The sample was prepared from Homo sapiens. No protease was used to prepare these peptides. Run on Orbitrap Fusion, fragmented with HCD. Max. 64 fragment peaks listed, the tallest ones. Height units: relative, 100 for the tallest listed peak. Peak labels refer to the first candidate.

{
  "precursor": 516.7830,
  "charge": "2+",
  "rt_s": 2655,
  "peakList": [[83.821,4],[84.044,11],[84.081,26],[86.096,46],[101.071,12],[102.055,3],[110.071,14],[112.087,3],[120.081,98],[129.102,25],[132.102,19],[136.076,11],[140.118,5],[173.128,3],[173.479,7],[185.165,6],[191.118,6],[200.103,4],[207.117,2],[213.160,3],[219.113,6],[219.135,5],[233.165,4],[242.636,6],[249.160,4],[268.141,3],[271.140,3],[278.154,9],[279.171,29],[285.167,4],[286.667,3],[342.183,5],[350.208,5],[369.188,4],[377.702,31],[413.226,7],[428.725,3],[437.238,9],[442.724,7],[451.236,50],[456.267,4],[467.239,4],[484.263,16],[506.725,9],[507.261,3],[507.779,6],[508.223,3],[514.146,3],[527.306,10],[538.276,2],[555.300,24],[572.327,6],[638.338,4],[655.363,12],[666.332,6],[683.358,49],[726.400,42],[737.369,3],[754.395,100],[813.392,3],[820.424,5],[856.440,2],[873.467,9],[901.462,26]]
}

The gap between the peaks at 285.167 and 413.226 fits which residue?
gap=128.059; residue=glutamine (Q); residue mass=128.059

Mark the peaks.
y1 at 132.102 | y2 at 279.171 | y3 at 350.208 | b2 at 285.167 | b3 at 413.226 | b4 at 484.263 | b4++ at 242.636 | b5 at 555.300 | b5++ at 278.154 | b6 at 683.358 | b6++ at 342.183 | b7 at 754.395 | b7++ at 377.702 | b8 at 901.462 | b8++ at 451.236 | b2-NH3 at 268.141 | b4-NH3 at 467.239 | b5-NH3 at 538.276 | b6-NH3 at 666.332 | b7-NH3 at 737.369 | b7-NH3++ at 369.188 | b8-NH3++ at 442.724 | a4 at 456.267 | a5 at 527.306 | a6 at 655.363 | a7 at 726.400 | a8 at 873.467 | prec-H2O++ at 507.779 | int AF-CO at 191.118 | int QA at 200.103 | int AF at 219.113 | int QAA at 271.140 | imm(Q-NH3) at 84.044 | imm(L/I) at 86.096 | imm(Q) at 101.071 | imm(R-NH3) at 112.087 | imm(F) at 120.081

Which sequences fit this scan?
RQQAAQAFI
Match probability: 99%